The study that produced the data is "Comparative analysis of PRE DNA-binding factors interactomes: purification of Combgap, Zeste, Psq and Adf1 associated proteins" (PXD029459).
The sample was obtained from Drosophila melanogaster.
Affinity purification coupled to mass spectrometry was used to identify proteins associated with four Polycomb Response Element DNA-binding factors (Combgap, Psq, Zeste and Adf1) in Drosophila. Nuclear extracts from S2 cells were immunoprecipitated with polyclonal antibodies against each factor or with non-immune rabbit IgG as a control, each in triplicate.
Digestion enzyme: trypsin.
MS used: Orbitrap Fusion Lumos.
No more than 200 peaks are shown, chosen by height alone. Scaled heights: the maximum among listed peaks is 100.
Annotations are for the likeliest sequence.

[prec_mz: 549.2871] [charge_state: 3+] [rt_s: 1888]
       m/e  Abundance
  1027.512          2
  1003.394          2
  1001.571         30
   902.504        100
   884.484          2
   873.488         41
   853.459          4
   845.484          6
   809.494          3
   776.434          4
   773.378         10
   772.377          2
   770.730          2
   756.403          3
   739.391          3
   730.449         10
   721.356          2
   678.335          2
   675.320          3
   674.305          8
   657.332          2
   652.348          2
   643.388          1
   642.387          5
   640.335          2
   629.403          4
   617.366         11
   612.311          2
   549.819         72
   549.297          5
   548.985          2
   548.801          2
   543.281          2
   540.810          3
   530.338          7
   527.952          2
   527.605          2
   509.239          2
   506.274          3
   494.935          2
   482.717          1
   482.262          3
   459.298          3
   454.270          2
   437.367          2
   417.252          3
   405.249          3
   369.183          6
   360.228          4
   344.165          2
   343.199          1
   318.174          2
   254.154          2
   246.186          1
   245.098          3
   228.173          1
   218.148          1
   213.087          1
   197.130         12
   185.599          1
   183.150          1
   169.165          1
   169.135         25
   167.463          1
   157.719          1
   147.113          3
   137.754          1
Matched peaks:
  147.113 y1 +K
  318.174 y3 +GN
  417.252 y4 +V
  530.338 y5 +L
  629.403 y6 +V
  776.434 y7 +M[+15.9949]
  873.488 y8 +P
  652.348 y12^2+
  228.173 b2 +VK
  343.199 b3 +D
  674.305 b6 +TDD
  773.378 b7 +V
  509.239 b9^2+ +PM[+15.9949]
  809.494 y8-CH4SO
  543.281 parent-H2O^3+
  344.165 VPM[+15.9949] internal
Assignment: VKDTDDVPM[+15.9949]VLVGNK (prob. 99%)
Mods: oxidation on M9
Formula: C70H120N18O25S
Cleavages seen: 10 of 14
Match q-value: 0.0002
Neutral mass: 1644.839 Da
Residues whose order the peaks leave open: V1-K2, T4-D6, G13-N14